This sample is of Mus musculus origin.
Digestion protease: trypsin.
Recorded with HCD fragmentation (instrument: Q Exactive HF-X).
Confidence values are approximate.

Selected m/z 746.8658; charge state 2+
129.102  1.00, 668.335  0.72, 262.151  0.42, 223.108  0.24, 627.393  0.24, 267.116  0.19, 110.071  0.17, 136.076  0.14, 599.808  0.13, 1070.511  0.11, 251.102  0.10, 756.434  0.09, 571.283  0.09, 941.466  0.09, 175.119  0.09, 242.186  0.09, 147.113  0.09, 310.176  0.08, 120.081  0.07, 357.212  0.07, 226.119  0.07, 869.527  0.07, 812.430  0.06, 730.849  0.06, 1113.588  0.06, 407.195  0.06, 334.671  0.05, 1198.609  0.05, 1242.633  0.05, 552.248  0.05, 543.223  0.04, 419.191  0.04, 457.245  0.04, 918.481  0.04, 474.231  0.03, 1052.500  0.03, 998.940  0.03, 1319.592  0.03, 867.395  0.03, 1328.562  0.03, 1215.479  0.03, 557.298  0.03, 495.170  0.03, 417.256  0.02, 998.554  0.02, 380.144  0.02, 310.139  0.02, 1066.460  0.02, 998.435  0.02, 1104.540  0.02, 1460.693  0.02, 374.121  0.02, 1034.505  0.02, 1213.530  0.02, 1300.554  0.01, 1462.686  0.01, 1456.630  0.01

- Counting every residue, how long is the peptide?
  12 amino acid residues.

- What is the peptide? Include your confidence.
  SYEDELEPLKNR
Chance of being right: 0.99

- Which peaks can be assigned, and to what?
  Imm-Y (136.076), y1 (175.119), a2 (223.108), b2 (251.102), internal EDE (374.121), b3 (380.144), y3 (417.256), b4 (495.170), y9(2+) (557.298), y5 (627.393), y6 (756.434), y7 (869.527), y8 (998.554), y9 (1113.588), y10 (1242.633)
Likely co-fragmented peptide: LKDFGSEPQMADHLPPPDSR, charge 3, m/z 746.36; its peaks: b2 (242.186), y2 (262.151), b3 (357.212), y4 (474.231), y5 (571.283), y6 (668.335), y8 (918.481), y10 (1104.540), b12 (1319.592), y13 (1460.693)